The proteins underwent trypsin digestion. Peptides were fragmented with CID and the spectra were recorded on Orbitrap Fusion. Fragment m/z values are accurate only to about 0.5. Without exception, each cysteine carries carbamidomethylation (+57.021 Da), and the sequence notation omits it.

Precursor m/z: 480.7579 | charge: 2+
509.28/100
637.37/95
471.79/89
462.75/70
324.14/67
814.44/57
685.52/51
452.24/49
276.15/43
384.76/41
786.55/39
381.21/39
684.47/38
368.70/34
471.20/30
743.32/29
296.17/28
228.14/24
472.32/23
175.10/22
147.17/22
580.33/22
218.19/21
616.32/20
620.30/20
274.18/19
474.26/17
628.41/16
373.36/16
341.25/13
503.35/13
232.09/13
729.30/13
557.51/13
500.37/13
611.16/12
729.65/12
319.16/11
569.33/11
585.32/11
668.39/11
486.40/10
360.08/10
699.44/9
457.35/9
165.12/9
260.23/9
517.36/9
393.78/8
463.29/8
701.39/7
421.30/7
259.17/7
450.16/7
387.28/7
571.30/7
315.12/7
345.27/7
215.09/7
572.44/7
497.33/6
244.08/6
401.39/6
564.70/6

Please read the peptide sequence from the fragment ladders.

The precursor ion (m/z 480.7579, charge 2+) has a neutral mass of 959.501 Da.

y series, read from the C-terminus, starting from water plus a proton (19.018):
y1 147.17: +128.15 = K/Q
y2 218.19: +71.02 = A
y3 381.21: +163.02 = Y
y4 509.28: +128.07 = K/Q
y5 637.37: +128.09 = K/Q
Whole peptide (MH+) minus the last y ion: 323.14 = a gap that may be C(+57.02) + Y, or H + W (this step gives no order)

b-ion ladder, read starting at the N-terminus, from a single proton (1.007):
b(n) 324.14: +323.13 = a gap that may be C(+57.02) + Y, or H + W (this step gives no order)
b(n) 452.24: +128.10 = K/Q
b(n) 580.33: +128.09 = K/Q
b(n) 743.32: +162.99 = Y
b(n) 814.44: +71.12 = A
MH+ less water exceeds the last b ion by 128.06, corresponding to K/Q

Partial sequence: (323.13 Da)(K/Q)(K/Q)YA(K/Q).

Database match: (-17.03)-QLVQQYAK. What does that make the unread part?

323.13 Da is (-17.03)-QLV, whose residues add up to 323.185.
Total: 959.508 Da calculated, 959.501 Da from the precursor.

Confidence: confident
Marked peaks:
* 509.28 = y4
* 637.37 = y5
* 471.79 = prec-H2O^2
* 324.14 = b3
* 814.44 = b7
* 452.24 = b4
* 381.21 = y3
* 368.70 = y6^2
* 743.32 = b6
* 296.17 = a3
* 147.17 = y1
* 580.33 = b5
* 218.19 = y2
* 620.30 = y5-NH3
* 319.16 = y5^2